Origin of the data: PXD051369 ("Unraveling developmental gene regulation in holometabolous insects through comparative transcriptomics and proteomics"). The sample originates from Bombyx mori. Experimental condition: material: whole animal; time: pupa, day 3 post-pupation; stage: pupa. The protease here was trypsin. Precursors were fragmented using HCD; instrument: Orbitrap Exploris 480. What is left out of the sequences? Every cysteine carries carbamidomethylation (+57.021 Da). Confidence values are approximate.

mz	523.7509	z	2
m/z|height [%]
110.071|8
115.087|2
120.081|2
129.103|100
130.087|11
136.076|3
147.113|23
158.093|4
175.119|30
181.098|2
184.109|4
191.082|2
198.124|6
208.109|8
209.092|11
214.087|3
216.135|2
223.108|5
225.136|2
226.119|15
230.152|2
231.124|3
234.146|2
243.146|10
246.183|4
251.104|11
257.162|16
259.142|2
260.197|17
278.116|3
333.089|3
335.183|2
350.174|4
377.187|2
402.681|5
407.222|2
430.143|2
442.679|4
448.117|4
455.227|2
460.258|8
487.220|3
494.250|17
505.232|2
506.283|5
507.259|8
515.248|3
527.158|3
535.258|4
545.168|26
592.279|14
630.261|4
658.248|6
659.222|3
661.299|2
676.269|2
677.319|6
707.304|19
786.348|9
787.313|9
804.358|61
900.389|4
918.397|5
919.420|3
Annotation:
y1	147.11
y2	260.20
y4	535.26
y5	592.28
y6	707.30
y7	804.36
y7++	402.68
y8	918.40
b2	243.15
b4	455.23
b7	787.31
b8	900.39
y1-H2O	129.10
y1-NH3	130.09
y7-H2O	786.35
b2-H2O	225.14
b2-NH3	226.12
internal-N(+0.98)GC	333.09
internal-PN(+0.98)GC	430.14
internal-N(+0.98)GCD	448.12
internal-PN(+0.98)GCD	545.17
internal-PN(+0.98)GCDI	658.25
First choice: KNPN(+0.98)GCDIK
Estimated confidence: 99%
Modified residues: deamidation on N4
Molecular formula: C42H71N13O16S
Precursor mass error: +1.0 ppm
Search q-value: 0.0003